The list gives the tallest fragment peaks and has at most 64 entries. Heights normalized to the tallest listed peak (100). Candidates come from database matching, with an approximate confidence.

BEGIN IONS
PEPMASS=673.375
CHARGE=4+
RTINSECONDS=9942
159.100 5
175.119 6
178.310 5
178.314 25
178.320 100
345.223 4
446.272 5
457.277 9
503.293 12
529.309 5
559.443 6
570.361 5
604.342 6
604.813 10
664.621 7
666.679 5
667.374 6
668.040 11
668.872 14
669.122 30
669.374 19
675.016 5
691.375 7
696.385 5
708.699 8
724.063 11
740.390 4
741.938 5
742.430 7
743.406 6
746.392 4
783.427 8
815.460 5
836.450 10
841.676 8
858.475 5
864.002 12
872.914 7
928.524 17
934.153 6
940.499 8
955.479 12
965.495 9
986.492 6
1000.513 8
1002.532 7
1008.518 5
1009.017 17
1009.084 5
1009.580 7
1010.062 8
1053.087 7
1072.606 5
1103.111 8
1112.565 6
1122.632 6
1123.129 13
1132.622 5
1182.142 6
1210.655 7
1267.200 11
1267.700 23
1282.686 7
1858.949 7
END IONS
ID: TESLKPYEFIPVALVAAAVSTGTGIR
How sure: 99%
Modifications: none | Formula: C123H200N30O37 | Calculated monoisotopic mass: 2689.4691 Da | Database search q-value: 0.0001 | Precursor neutral mass: 2689.471 Da | Order not fixed by the main ion series: S3-L4, K5-P6, P11-V19
What each peak is: 159.100 = z1, 175.119 = y1, 345.223 = y3, 446.272 = y4, 503.293 = y5, 604.342 = y6, 604.813 = b10 2+, 668.872 = p-H2O 4+, 669.122 = p-NH3 4+, 669.374 = p-NH3 4+ isotope, 691.375 = y7, 741.938 = y16 2+, 815.460 = z24 3+, 836.450 = c7, 858.475 = z25 3+, 864.002 = z18 2+, 928.524 = z19 2+, 965.495 = c8, 1010.062 = z20 2+, 1103.111 = c21 2+, 1112.565 = c9, 1122.632 = z22 2+, 1123.129 = z22 2+ isotope, 1182.142 = c23 2+, 1210.655 = c24 2+, 1267.200 = c25 2+, 1267.700 = c25 2+ isotope

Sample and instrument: Sample details: organism: Homo sapiens; method: Orbitrap Fusion Lumos, trypsin digest, EThcD. Peptides were generated by digestion with trypsin. Fragmentation was carried out by EThcD.